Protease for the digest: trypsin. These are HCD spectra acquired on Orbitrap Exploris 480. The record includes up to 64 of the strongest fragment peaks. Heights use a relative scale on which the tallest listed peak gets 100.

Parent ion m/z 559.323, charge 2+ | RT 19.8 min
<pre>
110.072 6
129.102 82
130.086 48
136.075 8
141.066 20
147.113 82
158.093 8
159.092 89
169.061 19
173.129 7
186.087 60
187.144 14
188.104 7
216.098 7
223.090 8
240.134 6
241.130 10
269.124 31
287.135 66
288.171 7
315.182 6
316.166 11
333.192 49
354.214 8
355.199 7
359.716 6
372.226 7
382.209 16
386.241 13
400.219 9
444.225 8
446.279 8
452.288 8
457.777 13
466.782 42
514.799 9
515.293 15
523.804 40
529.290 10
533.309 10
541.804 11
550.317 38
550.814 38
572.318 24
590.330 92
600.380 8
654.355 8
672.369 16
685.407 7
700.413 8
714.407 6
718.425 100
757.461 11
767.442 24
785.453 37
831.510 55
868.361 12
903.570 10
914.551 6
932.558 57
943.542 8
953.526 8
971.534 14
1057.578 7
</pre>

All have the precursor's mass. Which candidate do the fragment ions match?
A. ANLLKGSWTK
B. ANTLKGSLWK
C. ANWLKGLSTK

B, peptide ANTLKGSLWK. Matching the b and y ions to the spectrum gives 6 for A, 17 for B and 6 for C.

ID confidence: confident
Marked peaks: {"718.43": "y6+", "590.33": "y5+", "159.09": "Imm-W", "129.10": "y1-H2O+", "147.11": "y1+", "287.14": "b3+", "186.09": "b2+", "932.56": "y8+", "831.51": "y7+", "333.19": "y2+", "130.09": "y1-NH3+", "466.78": "y8++", "523.80": "y9++", "550.81": "parent-NH3++", "550.32": "parent-H2O++", "785.45": "b8+", "269.12": "b3-H2O+", "767.44": "b8-H2O+", "572.32": "y5-H2O+", "169.06": "b2-NH3+", "672.37": "b7+", "382.21": "b4-H2O+", "515.29": "y4-H2O+", "971.53": "b9+", "386.24": "internal LKGS", "457.78": "y8-H2O++", "757.46": "a8+", "316.17": "y2-NH3+", "533.31": "y4+", "514.80": "y9-H2O++", "400.22": "b4+", "446.28": "y3+", "700.41": "y6-H2O+", "444.23": "internal GSLW", "943.54": "a9+", "158.09": "a2+", "953.53": "b9-H2O+", "654.36": "b7-H2O+", "216.10": "internal NT", "188.10": "internal NT-CO", "372.23": "a4+", "359.72": "y6++", "315.18": "y2-H2O+", "914.55": "y8-H2O+"}